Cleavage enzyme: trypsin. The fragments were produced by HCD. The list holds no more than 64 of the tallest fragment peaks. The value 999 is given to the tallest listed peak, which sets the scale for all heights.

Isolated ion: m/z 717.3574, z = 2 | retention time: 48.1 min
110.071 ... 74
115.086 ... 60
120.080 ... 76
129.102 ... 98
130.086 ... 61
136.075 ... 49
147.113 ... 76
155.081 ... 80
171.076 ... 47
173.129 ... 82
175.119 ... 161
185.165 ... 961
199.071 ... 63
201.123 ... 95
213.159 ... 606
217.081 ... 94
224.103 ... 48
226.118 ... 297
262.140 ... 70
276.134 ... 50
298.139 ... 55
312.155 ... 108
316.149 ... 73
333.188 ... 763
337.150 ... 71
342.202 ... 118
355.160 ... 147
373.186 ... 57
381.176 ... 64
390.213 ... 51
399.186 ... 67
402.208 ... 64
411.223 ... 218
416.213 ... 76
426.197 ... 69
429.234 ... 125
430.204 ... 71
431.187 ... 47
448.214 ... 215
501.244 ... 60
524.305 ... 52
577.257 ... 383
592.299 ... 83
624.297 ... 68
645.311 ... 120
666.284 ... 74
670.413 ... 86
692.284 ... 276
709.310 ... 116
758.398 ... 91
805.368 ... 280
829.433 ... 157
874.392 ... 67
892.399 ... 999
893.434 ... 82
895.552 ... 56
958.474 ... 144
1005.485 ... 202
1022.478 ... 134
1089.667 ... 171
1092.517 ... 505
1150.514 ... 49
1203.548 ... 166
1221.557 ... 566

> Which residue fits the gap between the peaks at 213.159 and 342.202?
The gap amounts to 129.043; the matching residue is glutamate (E) at residue mass 129.043.

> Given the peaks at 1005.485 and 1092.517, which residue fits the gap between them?
The separation is 87.032, consistent with serine (S) at residue mass 87.032.

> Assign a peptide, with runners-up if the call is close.
LVESISLDEN[Deamidated]GTR
Confidence: very high, 99%

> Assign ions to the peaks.
173.129 = internal SI-CO | 175.119 = y1 | 185.165 = a2 | 199.071 = internal ES-H2O | 201.123 = internal SI | 213.159 = b2 | 217.081 = internal ES | 298.139 = internal VES-H2O | 316.149 = internal VES | 333.188 = y3 | 342.202 = b3 | 411.223 = b4-H2O | 429.234 = b4 | 430.204 = y4-H2O | 431.187 = y4-NH3 | 448.214 = y4 | 524.305 = b5-H2O | 577.257 = y5 | 692.284 = y6 | 805.368 = y7 | 874.392 = y8-H2O | 892.399 = y8 | 1005.485 = y9 | 1092.517 = y10 | 1203.548 = y11-H2O | 1221.557 = y11

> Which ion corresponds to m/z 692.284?
The annotation at m/z 692.284 is y6, which stands for the last 6 residues (DENGTR), charge 1+.

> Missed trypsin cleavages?
None.